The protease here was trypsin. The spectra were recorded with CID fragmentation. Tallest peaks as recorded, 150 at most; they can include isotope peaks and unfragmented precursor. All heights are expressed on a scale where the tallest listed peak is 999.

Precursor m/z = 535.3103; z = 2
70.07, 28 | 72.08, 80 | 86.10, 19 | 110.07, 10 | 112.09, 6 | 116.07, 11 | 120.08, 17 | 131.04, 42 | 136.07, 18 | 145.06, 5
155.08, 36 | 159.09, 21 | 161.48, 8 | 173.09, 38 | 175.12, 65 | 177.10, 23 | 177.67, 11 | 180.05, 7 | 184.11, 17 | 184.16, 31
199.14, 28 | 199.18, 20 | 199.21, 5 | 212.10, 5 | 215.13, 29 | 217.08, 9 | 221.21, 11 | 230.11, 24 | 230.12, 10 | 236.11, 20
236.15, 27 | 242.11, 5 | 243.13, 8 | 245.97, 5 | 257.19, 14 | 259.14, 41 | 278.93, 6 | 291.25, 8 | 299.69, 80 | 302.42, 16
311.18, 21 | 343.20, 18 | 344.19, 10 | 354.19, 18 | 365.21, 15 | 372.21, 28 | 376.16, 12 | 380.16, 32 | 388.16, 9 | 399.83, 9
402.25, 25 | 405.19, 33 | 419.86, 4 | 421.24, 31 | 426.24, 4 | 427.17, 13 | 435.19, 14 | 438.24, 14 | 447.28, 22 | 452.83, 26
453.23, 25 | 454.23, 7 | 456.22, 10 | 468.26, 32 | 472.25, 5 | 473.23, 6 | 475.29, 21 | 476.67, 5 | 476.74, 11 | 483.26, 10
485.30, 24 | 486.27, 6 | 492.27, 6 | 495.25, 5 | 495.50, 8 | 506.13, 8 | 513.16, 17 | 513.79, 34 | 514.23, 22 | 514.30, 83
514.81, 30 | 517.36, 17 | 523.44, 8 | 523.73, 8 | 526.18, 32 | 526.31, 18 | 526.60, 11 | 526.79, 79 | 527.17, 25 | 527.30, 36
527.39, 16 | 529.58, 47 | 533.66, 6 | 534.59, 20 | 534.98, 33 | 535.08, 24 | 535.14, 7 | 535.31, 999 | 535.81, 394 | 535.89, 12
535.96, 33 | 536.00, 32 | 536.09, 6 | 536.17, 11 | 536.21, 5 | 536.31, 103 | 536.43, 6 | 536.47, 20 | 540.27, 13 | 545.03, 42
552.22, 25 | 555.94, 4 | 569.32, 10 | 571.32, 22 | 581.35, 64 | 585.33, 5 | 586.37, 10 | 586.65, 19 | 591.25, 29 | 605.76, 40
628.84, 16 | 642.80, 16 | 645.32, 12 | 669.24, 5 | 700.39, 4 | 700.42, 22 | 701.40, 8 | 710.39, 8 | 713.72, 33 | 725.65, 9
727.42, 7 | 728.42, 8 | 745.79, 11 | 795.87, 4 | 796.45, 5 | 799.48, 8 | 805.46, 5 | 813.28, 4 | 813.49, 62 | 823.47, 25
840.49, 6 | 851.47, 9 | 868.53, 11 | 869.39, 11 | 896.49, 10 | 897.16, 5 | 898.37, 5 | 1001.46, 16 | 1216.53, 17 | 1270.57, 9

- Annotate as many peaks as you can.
  175.12 [y1 +R], 485.30 [y4 +PGR], 299.69 [y5++ +L], 727.42 [y6 +E], 840.49 [y7 +L], 131.04 [b1 +(carb)-S], 230.11 [b2 +V], 343.20 [b3 +L], 585.33 [b5 +EL], 468.26 [y4-NH3], 581.35 [y5-NH3], 710.39 [y6-NH3], 823.47 [y7-NH3], 212.10 [b2-H2O], 526.31 [precursor-H2O++], 526.79 [precursor-NH3++], 535.31 [precursor++], 311.18 [int. PGR], 70.07 [imm. P], 72.08 [imm. V], 86.10 [imm. L/I], 527.30 [precursor-NH3++ isotope], 535.81 [precursor++ isotope]

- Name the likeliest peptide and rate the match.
  (carb)-SVLELPGRR
Match probability: 0.85
Other candidates: something unlisted (confidence 0.15)